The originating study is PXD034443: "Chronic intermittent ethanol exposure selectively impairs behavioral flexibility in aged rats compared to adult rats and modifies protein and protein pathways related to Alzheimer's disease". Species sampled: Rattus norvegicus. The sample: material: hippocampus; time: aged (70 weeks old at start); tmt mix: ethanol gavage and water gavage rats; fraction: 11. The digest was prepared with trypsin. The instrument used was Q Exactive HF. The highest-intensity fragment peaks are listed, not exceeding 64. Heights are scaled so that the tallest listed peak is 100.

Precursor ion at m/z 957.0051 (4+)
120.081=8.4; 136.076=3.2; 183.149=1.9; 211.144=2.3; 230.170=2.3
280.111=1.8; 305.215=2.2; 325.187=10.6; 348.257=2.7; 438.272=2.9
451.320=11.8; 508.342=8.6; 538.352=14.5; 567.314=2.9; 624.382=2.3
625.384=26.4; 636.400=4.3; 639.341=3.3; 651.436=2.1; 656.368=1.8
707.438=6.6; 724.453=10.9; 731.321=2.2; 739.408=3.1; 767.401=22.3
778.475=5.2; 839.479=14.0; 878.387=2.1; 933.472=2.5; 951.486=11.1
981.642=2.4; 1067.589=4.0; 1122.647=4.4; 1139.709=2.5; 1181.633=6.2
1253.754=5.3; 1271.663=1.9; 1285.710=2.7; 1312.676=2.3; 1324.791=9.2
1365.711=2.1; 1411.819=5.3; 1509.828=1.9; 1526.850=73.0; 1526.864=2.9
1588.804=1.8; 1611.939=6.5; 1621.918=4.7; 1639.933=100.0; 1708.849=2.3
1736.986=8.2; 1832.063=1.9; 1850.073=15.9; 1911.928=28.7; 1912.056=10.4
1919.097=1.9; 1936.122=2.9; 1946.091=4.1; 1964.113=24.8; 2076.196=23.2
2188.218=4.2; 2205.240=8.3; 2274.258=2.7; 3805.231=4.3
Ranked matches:
* [TMTpro]-K[TMTpro]LMSANASDLPLNIEC[Carbamidomethyl]FMNDLDVSSK[TMTpro] (prob. 0.99)
PTMs: a TMTpro tag on the N-terminus, a TMTpro tag on K1, carbamidomethylation on C16 and a TMTpro tag on K26 | Elemental formula: C147[13C]21H277N35[15N]6O52S3 | Theoretical neutral mass: 3823.9980 Da | Matched intensity: 68% | Backbone bonds with an ion: 18 of 25 | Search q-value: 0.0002 | Source protein: Heat shock 70 kDa protein 4L (Hspa4l, F7F2F3) | Location: 454-479 | Precursor neutral mass: 3823.991 Da
Annotation: 1639.933 (b10), 1526.850 (b9), 625.384 (y3), 1964.113 (b13), 1850.073 (b12), 538.352 (y2), 839.479 (y5), 451.320 (y1), 724.453 (y4), 325.187 (internal-PLN), 1324.791 (b7), 120.081 (imm F), 1736.986 (b11), 1611.939 (a10), 1181.633 (y8), 1253.754 (b6), 1411.819 (b8), 1621.918 (b10-H2O), 2188.218 (b15-H2O), 1946.091 (b13-H2O), 1067.589 (y7), 567.314 (internal-PLNIE), 438.272 (internal-LPLN), 1936.122 (a13), 1139.709 (b5), 981.642 (b3), 211.144 (internal-LP), 1312.676 (y9), 305.215 (intact tag), 1832.063 (b12-H2O), 183.149 (internal-LP-CO), 1509.828 (b9-NH3)